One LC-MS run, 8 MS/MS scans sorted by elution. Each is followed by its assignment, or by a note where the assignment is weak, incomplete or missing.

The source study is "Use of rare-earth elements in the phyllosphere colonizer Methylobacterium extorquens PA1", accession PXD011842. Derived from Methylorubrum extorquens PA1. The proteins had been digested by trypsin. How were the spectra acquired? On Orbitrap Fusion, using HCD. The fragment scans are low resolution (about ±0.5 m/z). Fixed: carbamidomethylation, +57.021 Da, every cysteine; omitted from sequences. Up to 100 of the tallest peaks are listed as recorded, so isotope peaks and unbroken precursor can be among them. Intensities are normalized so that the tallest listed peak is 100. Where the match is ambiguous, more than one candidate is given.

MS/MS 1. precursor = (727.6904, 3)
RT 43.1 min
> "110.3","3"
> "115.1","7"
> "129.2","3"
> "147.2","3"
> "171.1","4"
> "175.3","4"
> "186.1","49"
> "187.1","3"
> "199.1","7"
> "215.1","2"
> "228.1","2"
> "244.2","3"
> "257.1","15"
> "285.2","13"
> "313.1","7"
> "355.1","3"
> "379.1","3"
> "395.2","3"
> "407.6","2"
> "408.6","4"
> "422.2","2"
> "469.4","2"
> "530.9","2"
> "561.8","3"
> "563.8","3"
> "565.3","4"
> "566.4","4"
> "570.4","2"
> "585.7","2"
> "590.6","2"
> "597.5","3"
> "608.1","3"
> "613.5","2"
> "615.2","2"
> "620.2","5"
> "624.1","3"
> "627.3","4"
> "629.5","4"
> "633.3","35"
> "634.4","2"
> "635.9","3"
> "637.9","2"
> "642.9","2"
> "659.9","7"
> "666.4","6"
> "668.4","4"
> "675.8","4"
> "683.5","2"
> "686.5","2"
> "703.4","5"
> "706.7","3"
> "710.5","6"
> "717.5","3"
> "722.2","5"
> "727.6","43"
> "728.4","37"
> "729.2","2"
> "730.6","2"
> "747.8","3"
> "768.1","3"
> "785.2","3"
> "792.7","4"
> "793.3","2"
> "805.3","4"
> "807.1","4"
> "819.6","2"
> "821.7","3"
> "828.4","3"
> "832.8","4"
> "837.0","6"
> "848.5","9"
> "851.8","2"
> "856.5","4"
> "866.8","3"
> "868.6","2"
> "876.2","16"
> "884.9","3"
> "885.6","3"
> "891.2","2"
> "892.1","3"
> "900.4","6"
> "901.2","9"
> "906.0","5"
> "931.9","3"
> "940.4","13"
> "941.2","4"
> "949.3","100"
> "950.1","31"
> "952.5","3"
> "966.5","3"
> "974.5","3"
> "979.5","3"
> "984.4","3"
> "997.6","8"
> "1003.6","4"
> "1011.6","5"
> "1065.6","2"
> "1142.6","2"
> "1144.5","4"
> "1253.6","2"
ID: [Carbamyl]-AAVPSGASTGAHEAVELRDGDK [fairly high]
Ion assignments: 110.3 [Imm-H] | 115.1 [b1+] | 147.2 [y1+] | 186.1 [b2+] | 257.1 [a3+] | 285.2 [b3+] | 469.4 [b5+] | 597.5 [b7+] | 633.3 [y19+++] | 703.4 [y6+] | 940.4 [y19-H2O++ or y19-NH3++] | 949.3 [y19++]

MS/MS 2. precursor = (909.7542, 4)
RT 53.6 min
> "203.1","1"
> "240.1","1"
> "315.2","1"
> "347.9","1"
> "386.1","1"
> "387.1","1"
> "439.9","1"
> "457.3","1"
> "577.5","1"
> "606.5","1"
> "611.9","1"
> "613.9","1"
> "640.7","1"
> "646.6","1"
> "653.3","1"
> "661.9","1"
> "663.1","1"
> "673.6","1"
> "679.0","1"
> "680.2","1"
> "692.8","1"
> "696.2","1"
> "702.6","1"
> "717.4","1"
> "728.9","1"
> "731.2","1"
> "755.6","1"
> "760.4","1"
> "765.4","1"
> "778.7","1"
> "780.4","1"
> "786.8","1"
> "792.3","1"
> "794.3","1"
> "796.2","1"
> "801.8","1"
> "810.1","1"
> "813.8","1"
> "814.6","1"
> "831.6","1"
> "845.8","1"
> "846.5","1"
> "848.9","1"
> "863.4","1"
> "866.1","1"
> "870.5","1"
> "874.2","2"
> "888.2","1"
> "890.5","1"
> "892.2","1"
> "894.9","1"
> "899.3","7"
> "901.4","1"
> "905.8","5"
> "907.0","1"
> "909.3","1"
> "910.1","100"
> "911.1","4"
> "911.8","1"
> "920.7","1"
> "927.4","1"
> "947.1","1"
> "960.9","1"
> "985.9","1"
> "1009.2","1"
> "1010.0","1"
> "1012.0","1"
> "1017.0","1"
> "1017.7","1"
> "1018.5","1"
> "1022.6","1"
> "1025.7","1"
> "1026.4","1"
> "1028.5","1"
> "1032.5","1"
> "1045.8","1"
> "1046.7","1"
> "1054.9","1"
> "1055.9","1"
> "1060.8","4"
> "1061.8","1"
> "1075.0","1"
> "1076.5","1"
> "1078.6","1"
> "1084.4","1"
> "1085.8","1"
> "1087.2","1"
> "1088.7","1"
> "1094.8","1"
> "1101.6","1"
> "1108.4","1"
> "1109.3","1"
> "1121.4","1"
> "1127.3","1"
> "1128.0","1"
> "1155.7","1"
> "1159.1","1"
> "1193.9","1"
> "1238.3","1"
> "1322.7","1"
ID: [Carbamyl]-TIGAAPGAVAPREPVTAPPPRPASVAPAPTPAARPAGR [very low]
Ion assignments: 315.2 [b3+] | 386.1 [b4+] | 387.1 [b4+ isotope] | 457.3 [b5+] | 899.3 [b19++] | 920.7 [y19++] | 1060.8 [y33+++] | 1084.4 [y34+++] | 1127.3 [y36+++]

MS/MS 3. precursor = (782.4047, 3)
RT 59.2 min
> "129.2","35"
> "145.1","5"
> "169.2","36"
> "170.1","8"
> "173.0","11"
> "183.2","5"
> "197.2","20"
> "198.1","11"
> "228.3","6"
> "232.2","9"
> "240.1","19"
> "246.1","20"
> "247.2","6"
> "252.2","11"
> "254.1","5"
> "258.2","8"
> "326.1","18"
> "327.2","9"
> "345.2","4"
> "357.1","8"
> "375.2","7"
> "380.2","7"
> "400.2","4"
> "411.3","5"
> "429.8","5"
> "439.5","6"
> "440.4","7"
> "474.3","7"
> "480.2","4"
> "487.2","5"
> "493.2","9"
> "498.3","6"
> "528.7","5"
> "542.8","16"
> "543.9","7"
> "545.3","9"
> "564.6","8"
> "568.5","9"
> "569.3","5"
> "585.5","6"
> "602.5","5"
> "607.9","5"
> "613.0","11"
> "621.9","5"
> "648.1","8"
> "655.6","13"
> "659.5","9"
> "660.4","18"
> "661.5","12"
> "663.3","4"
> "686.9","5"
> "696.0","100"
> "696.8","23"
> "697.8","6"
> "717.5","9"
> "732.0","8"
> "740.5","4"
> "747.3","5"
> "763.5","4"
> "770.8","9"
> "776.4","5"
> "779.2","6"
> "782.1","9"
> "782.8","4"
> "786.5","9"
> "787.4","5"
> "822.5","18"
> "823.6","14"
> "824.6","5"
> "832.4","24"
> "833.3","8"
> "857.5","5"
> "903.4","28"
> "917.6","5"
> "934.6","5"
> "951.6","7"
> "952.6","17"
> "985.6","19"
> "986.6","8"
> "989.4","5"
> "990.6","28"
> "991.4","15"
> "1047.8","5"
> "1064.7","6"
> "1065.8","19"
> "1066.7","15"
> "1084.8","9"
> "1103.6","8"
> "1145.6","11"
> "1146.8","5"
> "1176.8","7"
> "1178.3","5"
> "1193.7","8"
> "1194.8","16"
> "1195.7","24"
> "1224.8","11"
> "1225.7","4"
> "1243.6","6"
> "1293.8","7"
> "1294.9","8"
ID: KVTASDAIAQVGTISAN[Deamidated]GDAEIGR [high]
Ion assignments: 228.3 [b2+] | 232.2 [y2+] | 345.2 [y3+] | 400.2 [b4+] | 474.3 [y4+] | 493.2 [b10++] | 542.8 [b11++] | 545.3 [y5+] | 602.5 [b6+] | 613.0 [b13-H2O++] | 621.9 [b13++] | 660.4 [y6+] | 717.5 [y7+] | 786.5 [b8+] | 787.4 [b8+ isotope] | 832.4 [y8+] | 833.3 [y8+ isotope] | 857.5 [b9+] | 903.4 [y9+] | 985.6 [b10+] | 986.6 [b10+ isotope] | 990.6 [y10+] | 991.4 [y10+ isotope] | 1084.8 [b11+] | 1103.6 [y11+] | 1243.6 [y13-H2O+]

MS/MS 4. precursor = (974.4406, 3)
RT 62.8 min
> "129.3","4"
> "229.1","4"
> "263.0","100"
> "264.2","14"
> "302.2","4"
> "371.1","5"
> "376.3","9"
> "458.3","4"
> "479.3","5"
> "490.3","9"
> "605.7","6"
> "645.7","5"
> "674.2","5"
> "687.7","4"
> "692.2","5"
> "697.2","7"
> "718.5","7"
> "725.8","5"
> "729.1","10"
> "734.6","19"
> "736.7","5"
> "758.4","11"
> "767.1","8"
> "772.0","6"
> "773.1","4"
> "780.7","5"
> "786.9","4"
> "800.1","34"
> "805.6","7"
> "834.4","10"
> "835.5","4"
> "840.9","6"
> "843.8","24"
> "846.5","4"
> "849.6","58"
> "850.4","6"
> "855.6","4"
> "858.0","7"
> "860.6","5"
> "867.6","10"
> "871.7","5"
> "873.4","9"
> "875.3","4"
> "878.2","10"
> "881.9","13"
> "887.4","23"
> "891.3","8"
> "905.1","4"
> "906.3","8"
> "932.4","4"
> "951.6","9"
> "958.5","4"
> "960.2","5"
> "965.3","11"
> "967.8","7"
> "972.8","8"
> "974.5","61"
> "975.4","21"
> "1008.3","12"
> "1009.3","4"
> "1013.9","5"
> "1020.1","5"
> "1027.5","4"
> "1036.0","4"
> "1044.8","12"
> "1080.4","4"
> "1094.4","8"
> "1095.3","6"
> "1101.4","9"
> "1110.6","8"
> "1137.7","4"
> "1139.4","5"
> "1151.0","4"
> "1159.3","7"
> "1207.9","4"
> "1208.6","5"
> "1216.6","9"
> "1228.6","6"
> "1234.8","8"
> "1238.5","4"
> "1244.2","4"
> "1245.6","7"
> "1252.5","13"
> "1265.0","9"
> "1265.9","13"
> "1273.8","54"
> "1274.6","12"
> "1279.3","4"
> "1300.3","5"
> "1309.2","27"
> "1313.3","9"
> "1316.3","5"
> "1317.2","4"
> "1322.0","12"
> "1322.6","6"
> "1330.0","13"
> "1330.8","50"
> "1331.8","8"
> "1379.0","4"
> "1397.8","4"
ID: unassigned

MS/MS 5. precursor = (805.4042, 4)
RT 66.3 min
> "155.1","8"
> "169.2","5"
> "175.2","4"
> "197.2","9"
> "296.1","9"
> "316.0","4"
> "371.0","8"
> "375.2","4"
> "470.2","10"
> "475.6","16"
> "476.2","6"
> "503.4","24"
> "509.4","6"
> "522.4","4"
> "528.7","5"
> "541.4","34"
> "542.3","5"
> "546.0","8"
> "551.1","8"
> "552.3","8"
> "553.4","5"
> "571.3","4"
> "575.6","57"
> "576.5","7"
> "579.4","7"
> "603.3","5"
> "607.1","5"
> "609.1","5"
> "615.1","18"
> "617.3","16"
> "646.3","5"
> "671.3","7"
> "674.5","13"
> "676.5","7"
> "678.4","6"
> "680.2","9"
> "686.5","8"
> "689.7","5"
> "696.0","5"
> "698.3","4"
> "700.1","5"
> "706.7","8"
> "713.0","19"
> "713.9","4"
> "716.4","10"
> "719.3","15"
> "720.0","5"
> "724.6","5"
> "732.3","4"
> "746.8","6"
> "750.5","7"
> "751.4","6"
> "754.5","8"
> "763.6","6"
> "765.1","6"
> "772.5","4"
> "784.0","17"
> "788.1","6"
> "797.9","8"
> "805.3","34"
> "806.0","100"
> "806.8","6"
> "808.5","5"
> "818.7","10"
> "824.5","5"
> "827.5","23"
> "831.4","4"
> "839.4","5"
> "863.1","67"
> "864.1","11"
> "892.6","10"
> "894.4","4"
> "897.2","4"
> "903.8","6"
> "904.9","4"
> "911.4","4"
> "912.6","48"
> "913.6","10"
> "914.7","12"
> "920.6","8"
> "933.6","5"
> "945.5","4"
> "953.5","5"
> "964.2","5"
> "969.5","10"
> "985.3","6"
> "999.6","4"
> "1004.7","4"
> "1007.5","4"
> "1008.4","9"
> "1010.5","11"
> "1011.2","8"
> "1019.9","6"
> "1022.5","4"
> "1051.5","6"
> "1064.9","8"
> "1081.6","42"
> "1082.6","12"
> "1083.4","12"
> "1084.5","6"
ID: M[Oxidation]KETAESHLGQPVTQAVITVPAYFNDAQR via the M+1 peak [fairly high]
Ion assignments: 175.2 [y1+] | 522.4 [b9++] | 541.4 [y9++] | 575.6 [b16+++] | 603.3 [y5+] | 732.3 [y6-H2O+] | 750.5 [y6+] | 754.5 [b14-H2O++] | 763.6 [b14++] | 827.5 [b15++] | 863.1 [b16++] | 912.6 [b17++] | 969.5 [b18++] | 1019.9 [b19++] | 1081.6 [y9+] | 1082.6 [y9+ isotope] | 1083.4 [b10-NH3+] | 1084.5 [b10-NH3+ isotope]

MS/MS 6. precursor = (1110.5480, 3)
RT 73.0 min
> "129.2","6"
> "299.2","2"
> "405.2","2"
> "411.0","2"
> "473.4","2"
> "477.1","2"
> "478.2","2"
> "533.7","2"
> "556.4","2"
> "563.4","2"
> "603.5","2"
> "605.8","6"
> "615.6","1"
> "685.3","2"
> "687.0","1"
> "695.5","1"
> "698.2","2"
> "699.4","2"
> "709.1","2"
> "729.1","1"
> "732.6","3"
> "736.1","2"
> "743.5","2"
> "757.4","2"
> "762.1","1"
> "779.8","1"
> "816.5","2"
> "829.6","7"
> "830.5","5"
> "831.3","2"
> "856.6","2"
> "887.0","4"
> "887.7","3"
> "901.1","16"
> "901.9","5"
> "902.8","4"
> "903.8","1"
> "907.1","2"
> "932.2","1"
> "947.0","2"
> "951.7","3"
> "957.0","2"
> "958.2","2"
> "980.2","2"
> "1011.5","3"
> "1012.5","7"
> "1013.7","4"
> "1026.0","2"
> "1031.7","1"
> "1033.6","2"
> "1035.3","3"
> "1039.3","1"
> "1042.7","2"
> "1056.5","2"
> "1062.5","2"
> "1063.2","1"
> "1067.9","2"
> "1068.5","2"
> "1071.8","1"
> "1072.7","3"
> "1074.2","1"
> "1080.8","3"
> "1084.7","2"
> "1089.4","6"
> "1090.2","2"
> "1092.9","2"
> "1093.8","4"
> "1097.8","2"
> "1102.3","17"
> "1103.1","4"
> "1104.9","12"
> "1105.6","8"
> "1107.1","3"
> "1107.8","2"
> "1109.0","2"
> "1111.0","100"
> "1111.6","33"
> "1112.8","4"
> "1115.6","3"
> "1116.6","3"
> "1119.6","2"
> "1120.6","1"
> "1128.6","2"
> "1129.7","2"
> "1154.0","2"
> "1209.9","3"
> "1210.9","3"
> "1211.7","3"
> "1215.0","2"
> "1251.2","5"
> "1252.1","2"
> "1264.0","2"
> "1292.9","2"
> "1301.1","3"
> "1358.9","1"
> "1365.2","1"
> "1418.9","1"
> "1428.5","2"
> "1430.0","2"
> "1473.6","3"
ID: KVASSEEVAQVGTISAN[Deamidated]GDKEIGEMIAHAMQK [very low]
Ion assignments: 129.2 [y1-H2O+] | 299.2 [b3+] | 473.4 [b5+] | 685.3 [y6+] | 779.8 [b16++] | 829.6 [y15++] | 887.0 [y16++] | 1012.5 [b10-NH3+] | 1013.7 [b10-NH3+ isotope] | 1104.9 [parent-H2O+++] | 1115.6 [y10+] | 1128.6 [b11+] | 1358.9 [b27++]

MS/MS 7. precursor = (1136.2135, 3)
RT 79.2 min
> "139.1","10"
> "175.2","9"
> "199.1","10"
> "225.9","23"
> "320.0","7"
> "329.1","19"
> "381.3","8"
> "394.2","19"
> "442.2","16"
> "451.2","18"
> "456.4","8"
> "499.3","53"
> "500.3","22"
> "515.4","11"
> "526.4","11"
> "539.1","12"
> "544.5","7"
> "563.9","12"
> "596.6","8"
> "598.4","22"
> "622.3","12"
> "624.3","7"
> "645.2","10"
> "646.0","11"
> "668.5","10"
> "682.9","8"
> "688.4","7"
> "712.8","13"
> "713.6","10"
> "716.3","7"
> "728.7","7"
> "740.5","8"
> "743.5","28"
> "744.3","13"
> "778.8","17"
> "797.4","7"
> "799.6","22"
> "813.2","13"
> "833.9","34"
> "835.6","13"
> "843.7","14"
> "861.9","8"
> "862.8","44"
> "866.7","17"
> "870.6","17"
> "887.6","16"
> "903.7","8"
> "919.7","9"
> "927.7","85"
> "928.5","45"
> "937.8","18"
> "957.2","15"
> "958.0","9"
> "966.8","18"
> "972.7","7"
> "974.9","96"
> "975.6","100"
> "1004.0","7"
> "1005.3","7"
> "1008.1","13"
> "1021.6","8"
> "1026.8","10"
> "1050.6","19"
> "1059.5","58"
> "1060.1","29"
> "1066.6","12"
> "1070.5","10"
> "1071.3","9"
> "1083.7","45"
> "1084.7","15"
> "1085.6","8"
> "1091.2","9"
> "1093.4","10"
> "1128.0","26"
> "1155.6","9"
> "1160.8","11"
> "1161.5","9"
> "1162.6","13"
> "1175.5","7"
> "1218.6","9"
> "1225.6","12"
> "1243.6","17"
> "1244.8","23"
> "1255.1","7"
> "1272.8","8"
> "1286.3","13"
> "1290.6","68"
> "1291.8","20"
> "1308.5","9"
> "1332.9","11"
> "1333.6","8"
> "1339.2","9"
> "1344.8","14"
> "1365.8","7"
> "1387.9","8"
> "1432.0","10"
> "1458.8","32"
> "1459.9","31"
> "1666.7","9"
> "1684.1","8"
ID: N[Deamidated]GRPLGFPETGYPAPQGPYYCGVGASNVGPVAR [fairly high]
Ion assignments: 175.2 [y1+] | 329.1 [b3+] | 442.2 [y4+] | 499.3 [y5+] | 500.3 [y5+ isotope] | 598.4 [y6+] | 646.0 [b12++] | 743.5 [b7+] | 799.6 [y8+] | 833.9 [y16++] | 862.8 [y17++] | 870.6 [y9+] | 919.7 [b18++] | 927.7 [y10+] | 928.5 [y10+ isotope] | 974.9 [y19++] | 1026.8 [y11+] | 1059.5 [y21++] | 1066.6 [y12-NH3+] | 1070.5 [b10+] | 1083.7 [y12+] | 1084.7 [y12+ isotope] | 1162.6 [b21++] | 1243.6 [y13+] | 1290.6 [b12+] | 1291.8 [b12+ isotope] | 1332.9 [y26++] | 1339.2 [b26-H2O++] | 1387.9 [b13+] | 1458.8 [b14+] | 1459.9 [b14+ isotope] | 1684.1 [b16+]

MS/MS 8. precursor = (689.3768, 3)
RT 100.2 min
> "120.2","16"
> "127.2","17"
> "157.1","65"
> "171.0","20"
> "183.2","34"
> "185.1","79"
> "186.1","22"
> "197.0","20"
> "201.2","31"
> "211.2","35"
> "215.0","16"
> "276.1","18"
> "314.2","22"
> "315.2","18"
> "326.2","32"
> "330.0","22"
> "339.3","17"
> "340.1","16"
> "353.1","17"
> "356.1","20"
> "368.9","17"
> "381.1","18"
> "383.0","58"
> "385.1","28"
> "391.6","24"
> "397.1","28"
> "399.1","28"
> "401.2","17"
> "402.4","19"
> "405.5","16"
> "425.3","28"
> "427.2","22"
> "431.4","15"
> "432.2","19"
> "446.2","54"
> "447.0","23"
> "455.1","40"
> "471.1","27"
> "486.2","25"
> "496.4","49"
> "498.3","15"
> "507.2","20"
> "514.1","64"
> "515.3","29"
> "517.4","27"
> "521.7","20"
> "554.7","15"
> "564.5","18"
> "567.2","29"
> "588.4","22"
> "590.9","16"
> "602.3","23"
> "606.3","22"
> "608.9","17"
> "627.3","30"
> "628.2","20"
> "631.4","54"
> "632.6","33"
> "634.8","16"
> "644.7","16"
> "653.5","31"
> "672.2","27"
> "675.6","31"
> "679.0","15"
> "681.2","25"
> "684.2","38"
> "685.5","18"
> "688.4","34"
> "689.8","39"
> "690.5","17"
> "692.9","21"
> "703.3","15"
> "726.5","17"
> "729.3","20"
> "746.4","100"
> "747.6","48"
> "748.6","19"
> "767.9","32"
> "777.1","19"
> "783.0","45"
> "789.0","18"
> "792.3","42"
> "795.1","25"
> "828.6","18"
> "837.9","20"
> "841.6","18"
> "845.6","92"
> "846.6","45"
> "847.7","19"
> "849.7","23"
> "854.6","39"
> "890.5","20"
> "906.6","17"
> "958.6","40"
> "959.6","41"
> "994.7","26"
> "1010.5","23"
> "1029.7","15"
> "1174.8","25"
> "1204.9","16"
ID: AIEAELGPIDVLVN[Deamidated]NAGITR [medium]; else AIEAELGPIDVLVNN[Deamidated]AGITR [very low]
Same sequence; the site is what is uncertain.
Ion assignments (top candidate): 157.1 [a2+ or y1-H2O+] | 185.1 [b2+] | 276.1 [y2+] | 314.2 [b3+] | 385.1 [b4+] | 446.2 [y4+] | 496.4 [b10-H2O++ or b5-H2O+] | 514.1 [b5+] | 515.3 [b5+ isotope] | 517.4 [y5+] | 627.3 [b6+] | 631.4 [y6+] | 684.2 [b7+] | 746.4 [y7+] | 747.6 [y7+ isotope] | 777.1 [y15++] | 841.6 [y16++] | 845.6 [y8+] | 846.6 [y8+ isotope] | 958.6 [y9+]